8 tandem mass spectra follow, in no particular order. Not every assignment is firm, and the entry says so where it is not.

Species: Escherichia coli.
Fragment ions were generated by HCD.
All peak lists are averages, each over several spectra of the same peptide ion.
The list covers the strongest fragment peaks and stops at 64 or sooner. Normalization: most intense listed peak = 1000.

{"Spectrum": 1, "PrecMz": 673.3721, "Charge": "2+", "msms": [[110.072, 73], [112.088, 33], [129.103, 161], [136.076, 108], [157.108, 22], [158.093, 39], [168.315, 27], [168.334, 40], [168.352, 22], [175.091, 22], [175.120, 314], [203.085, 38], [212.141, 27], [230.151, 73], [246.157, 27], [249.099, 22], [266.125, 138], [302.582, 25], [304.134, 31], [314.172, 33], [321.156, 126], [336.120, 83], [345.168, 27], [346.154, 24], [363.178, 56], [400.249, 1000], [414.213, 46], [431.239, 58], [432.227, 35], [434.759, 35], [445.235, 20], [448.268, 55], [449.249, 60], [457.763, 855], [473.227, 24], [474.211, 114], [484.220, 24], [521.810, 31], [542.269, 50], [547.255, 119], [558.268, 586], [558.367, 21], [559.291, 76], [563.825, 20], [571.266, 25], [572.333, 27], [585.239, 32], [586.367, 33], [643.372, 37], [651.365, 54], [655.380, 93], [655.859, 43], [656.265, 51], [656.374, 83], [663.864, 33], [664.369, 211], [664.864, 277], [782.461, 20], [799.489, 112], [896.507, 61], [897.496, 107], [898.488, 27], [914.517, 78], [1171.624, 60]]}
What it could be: {"MATKN(deam)GRQVLAR": 0.99}
Bonds covered: 7 of 11
Explained peaks: 112.088 imm R-NH3, 157.108 y(1)-H2O, 158.093 y(1)-NH3, 175.091 a(2), 175.120 y(1), 203.085 b(2), 212.141 int. TK-H2O, 230.151 int. TK, 246.157 y(2), 304.134 b(3), 400.249 y(7)(2+), 414.213 b(4)-H2O, 432.227 b(4), 449.249 y(8)-NH3(2+), 457.763 y(8)(2+), 521.810 y(9)(2+), 547.255 b(5), 563.825 y(10)-NH3(2+), 572.333 y(10)(2+), 586.367 y(5), 664.369 precursor-H2O(2+), 664.864 precursor-NH3(2+), 782.461 y(7)-NH3, 799.489 y(7), 897.496 y(8)-NH3, 898.488 y(8)-NH3 iso1, 914.517 y(8), 1171.624 b(11)

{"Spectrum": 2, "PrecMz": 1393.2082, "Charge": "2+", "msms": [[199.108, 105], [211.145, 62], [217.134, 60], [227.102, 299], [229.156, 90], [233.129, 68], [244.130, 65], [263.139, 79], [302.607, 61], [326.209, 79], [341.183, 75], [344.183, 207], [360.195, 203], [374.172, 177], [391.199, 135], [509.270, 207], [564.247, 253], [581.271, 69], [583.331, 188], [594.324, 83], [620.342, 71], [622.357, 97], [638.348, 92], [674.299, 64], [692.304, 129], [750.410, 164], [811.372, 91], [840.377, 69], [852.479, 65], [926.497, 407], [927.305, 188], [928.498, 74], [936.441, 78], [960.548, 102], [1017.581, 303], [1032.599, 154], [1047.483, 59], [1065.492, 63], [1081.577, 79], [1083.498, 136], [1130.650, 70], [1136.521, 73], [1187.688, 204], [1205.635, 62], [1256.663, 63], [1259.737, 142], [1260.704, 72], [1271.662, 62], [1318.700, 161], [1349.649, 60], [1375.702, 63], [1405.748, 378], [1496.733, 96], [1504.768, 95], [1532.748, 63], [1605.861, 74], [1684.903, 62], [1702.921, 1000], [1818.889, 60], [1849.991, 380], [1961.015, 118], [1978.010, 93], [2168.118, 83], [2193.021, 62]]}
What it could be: {"LMPEFW(kyn)QFPTVSMGLGPIGAIYQAK": 0.98}
Bonds covered: 14 of 24
Explained peaks: 199.108 int. PT, 211.145 int. PI, 217.134 a(2), 227.102 int. PE, 374.172 int. PEF, 509.270 y(4), 564.247 int. PEFW(kyn), 622.357 y(5), 692.304 int. PEFW(kyn)Q, 750.410 y(7), 936.441 b(7), 960.548 y(9), 1017.581 y(10), 1065.492 b(8)-H2O, 1083.498 b(8), 1130.650 y(11), 1187.688 y(12), 1318.700 y(13), 1405.748 y(14), 1605.861 y(16), 1684.903 y(17)-H2O, 1702.921 y(17), 1849.991 y(18), 1961.015 y(19)-NH3, 1978.010 y(19), 2168.118 y(20)

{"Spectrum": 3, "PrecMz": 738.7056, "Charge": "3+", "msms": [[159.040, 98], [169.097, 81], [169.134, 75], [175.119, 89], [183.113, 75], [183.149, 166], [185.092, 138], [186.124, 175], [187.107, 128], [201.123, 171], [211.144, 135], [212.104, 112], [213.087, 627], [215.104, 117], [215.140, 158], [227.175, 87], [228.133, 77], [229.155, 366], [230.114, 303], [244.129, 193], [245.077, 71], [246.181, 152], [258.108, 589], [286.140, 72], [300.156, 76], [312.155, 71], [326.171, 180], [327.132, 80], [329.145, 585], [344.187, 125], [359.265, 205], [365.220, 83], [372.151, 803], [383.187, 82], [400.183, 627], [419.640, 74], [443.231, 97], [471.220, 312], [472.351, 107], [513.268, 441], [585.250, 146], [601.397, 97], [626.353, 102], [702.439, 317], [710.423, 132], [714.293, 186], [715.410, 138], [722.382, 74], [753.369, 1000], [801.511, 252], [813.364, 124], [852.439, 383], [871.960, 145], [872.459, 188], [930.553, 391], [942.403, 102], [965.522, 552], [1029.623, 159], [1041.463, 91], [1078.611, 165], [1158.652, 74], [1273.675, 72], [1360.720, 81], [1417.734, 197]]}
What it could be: {"DVNVPD(co2)IGSDEVEVTEILVK": 0.99}
Bonds covered: 14 of 19
Explained peaks: 187.107 a(2), 215.104 b(2), 229.155 y(2)-NH3, 246.181 y(2), 326.171 int. TEI-H2O, 329.145 b(3), 344.187 int. TEI, 359.265 y(3), 472.351 y(4), 601.397 y(5), 702.439 y(6), 801.511 y(7), 930.553 y(8), 1029.623 y(9), 1158.652 y(10), 1273.675 y(11), 1360.720 y(12), 1417.734 y(13)

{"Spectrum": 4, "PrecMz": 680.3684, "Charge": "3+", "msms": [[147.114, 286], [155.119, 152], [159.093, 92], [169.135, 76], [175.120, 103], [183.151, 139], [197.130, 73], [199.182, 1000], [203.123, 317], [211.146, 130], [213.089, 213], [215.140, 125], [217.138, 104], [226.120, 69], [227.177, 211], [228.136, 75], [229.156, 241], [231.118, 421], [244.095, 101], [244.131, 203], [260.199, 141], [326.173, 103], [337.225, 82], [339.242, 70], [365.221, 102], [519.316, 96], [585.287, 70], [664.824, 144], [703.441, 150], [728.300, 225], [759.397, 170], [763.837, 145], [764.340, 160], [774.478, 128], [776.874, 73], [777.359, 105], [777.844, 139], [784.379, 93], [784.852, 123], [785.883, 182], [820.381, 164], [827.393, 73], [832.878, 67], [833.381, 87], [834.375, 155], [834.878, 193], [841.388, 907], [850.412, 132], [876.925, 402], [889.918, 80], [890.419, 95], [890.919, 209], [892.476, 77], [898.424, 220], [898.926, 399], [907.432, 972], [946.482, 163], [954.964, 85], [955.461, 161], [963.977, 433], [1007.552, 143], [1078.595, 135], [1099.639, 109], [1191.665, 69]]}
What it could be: {"PEVDIDALSPDLAALTAISK": 0.90}
Bonds covered: 6 of 19
Explained peaks: 147.114 y(1), 326.173 b(3), 519.316 y(5), 703.441 y(7), 774.478 y(8), 1099.639 y(11)

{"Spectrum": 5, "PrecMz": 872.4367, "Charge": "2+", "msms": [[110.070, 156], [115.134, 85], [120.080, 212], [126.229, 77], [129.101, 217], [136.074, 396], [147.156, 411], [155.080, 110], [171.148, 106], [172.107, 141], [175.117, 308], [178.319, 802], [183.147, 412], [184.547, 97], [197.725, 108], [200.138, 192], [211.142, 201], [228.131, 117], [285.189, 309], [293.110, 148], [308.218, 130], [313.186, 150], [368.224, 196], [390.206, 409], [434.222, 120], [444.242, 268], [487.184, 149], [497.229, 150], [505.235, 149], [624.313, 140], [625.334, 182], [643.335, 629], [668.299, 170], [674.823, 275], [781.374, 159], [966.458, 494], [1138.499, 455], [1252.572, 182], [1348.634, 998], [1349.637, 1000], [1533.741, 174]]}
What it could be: {"LPGQPLGDGQIYDTNR": 0.99}
Bonds covered: 9 of 15
Explained peaks: 136.074 imm Y, 155.080 int. PG, 175.117 y(1), 183.147 a(2), 211.142 b(2), 390.206 y(3), 505.235 y(4), 668.299 y(5), 674.823 y(12)(2+), 781.374 y(6), 966.458 y(8), 1138.499 y(10), 1348.634 y(12), 1349.637 y(12) iso1

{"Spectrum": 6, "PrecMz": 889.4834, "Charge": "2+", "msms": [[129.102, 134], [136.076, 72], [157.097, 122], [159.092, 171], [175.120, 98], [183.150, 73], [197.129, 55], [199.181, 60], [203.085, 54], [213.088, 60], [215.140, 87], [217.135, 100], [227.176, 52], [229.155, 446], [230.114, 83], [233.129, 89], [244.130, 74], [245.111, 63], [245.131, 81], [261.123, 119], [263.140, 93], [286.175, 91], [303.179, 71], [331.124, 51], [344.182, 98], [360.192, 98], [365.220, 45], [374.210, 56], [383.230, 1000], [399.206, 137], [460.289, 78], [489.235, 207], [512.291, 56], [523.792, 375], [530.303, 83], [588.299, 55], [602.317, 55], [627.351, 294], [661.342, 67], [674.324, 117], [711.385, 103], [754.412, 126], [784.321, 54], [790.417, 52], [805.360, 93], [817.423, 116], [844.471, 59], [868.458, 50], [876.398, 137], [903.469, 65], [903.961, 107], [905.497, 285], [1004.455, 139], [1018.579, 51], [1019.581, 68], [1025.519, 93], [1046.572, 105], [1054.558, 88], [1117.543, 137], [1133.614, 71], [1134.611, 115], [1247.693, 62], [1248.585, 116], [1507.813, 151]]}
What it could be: {"ILPY(no2)LDIPLQHASPR": 0.90}
Bonds covered: 5 of 14
Explained peaks: 136.076 imm Y, 175.120 y(1), 199.181 a(2), 227.176 b(2), 627.351 b(5)-H2O, 905.497 y(8), 1018.579 y(9), 1133.614 y(10)

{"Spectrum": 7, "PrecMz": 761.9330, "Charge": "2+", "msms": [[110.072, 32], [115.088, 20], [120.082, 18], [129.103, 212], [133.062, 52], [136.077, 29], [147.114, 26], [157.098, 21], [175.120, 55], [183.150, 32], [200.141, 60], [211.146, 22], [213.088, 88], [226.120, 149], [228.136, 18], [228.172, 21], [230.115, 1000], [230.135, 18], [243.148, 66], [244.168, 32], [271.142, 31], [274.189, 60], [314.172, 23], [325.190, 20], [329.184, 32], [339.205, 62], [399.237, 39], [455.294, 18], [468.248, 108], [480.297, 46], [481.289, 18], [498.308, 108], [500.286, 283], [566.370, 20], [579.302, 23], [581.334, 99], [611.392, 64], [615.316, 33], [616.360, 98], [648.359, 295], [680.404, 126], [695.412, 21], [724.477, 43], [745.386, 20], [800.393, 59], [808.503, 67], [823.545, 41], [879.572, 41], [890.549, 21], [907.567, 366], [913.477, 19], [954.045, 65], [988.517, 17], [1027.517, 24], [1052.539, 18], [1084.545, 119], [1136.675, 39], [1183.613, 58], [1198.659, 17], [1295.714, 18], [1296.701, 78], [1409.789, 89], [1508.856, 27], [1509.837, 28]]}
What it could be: {"(me)-VILVGNLGQDPEVR": 0.99}
Bonds covered: 11 of 13
Explained peaks: 175.120 y(1), 274.189 y(2), 500.286 y(4), 615.316 y(5), 800.393 y(7), 890.549 b(9)-H2O, 913.477 y(8), 1027.517 y(9), 1084.545 y(10), 1183.613 y(11), 1296.701 y(12), 1409.789 y(13)

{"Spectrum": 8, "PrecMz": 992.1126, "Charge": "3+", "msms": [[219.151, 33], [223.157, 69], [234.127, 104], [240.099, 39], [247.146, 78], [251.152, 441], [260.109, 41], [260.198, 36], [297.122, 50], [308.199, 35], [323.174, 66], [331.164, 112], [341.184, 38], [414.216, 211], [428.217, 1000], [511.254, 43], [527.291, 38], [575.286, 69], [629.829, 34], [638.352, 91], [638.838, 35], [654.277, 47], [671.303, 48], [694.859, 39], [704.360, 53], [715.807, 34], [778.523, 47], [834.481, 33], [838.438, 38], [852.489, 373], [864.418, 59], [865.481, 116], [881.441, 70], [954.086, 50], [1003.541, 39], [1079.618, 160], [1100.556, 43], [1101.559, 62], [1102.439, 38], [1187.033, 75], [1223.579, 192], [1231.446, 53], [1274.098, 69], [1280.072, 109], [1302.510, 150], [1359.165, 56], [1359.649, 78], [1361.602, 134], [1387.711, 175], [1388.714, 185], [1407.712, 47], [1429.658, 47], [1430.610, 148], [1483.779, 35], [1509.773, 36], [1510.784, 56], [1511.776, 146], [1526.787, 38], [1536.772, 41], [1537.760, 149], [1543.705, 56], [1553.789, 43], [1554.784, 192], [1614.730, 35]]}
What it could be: {"LHYWSLDDEQAAIKAESCDDCGTYLK": 0.60}
Explained peaks: 223.157 a(2), 251.152 b(2), 260.198 y(2), 414.216 b(3), 671.303 b(11)-NH3(2+), 1429.658 b(12)